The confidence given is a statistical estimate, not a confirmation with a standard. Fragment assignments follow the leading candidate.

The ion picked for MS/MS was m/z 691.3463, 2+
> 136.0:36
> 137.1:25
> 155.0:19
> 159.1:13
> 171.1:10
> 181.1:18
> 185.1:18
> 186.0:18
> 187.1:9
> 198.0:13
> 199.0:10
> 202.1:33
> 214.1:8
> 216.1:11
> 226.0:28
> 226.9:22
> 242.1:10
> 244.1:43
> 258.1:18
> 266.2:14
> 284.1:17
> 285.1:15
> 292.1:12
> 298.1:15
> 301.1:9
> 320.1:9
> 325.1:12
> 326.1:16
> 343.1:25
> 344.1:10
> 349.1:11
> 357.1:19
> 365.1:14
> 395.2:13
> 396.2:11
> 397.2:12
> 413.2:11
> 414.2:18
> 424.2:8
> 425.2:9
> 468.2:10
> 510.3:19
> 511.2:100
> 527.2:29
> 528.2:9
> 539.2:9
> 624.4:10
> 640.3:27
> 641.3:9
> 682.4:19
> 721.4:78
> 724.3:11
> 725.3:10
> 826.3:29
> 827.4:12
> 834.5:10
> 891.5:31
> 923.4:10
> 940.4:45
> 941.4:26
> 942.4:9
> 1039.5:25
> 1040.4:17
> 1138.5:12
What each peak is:
* 155.0 = y1 +K[Label:13C(6)15N(2)]
* 284.1 = y2 +E
* 413.2 = y3 +E
* 527.2 = y4 +N
* 640.3 = y5 +L
* 826.3 = y6 +W
* 940.4 = y7 +N
* 1039.5 = y8 +V
* 1138.5 = y9 +V
* 244.1 = b2 +QD
* 343.1 = b3 +V
* 266.2 = y2-18
* 395.2 = y3-18
* 923.4 = y7-17
* 511.2 = y8-18^2+
* 226.0 = b2-18
* 325.1 = b3-18
* 326.1 = b3-17
* 424.2 = b4-18
* 425.2 = b4-17
* 539.2 = b5-17
* 724.3 = b6-18
* 216.1 = a2
* 414.2 = a4
* 682.4 = prec-18^2+
* 159.1 = immonium W
* 528.2 = y4 isotope
* 641.3 = y5 isotope
* 827.4 = y6 isotope
* 941.4 = y7 isotope
* 1040.4 = y8 isotope
Ranking:
- QDVVNWLNEEK[Label:13C(6)15N(2)] | almost certain, 99%
Mods: a heavy SILAC label on K11 | Molecular formula: C54[13C]6H92N14[15N]2O21 | Precursor mass error: +1.1 ppm | Bonds covered: 9 of 10 | From protein: Serine/threonine-protein phosphatase 6 regulatory subunit 1 (PPP6R1, Q9UPN7) | Residues: 180-190 | Observed mass: 1380.678 Da

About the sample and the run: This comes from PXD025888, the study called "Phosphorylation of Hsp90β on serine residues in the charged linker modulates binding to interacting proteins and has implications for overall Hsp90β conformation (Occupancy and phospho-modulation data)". The biological material was derived from Homo sapiens. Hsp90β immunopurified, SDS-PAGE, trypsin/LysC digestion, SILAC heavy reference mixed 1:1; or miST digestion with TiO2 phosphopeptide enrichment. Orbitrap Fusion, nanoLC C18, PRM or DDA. Measurements were performed with Orbitrap Fusion as the instrument. Fragments were measured at unit resolution, so match them within 0.5 m/z.